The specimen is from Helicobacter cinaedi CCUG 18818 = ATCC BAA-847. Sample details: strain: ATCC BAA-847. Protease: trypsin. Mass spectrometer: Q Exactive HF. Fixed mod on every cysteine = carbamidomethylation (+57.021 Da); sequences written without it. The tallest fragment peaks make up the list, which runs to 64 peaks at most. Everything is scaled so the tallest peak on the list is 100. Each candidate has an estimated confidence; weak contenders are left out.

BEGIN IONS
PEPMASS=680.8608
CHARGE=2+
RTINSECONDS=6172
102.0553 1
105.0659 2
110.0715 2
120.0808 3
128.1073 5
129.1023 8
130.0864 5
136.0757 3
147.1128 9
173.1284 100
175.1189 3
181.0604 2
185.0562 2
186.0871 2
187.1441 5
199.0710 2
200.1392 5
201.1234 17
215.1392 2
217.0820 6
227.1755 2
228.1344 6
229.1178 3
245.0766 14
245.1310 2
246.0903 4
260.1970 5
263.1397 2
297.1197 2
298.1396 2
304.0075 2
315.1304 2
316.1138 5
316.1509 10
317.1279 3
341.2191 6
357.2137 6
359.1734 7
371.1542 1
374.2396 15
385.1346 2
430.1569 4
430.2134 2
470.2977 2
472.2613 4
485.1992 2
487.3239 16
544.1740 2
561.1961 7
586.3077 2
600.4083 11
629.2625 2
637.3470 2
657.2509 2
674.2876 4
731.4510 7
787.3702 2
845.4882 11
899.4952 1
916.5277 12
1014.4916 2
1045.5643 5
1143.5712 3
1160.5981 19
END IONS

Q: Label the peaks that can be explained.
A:
- 147.11: y1 +K
- 260.20: y2 +I
- 374.24: y3 +N
- 487.32: y4 +L
- 600.41: y5 +L
- 731.45: y6 +M
- 845.49: y7 +N
- 916.53: y8 +A
- 1045.56: y9 +E
- 1160.60: y10 +D
- 637.35: y11^2 +I
- 201.12: b2 +SI
- 316.15: b3 +D
- 129.10: y1-H2O
- 130.09: y1-NH3
- 357.21: y3-NH3
- 470.30: y4-NH3
- 899.50: y8-NH3
- 1143.57: y10-NH3
- 298.14: b3-H2O
- 173.13: a2
- 186.09: AN internal
- 200.14: LN-CO internal
- 217.08: DE-CO internal
- 227.18: LL internal
- 228.13: LN internal
- 229.12: ID internal
- 245.08: DE internal
- 245.13: ML internal
- 246.09: NM internal
- 297.12: EAN-H2O internal
- 315.13: EAN internal
- 316.11: DEA internal
- 317.13: ANM internal
- 341.22: LLN internal
- 359.17: NML internal
- 430.16: DEAN internal
- 430.21: ANML internal
- 472.26: NMLL internal
- 102.06: immonium E

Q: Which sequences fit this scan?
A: SIDEANMLLNIK [99%]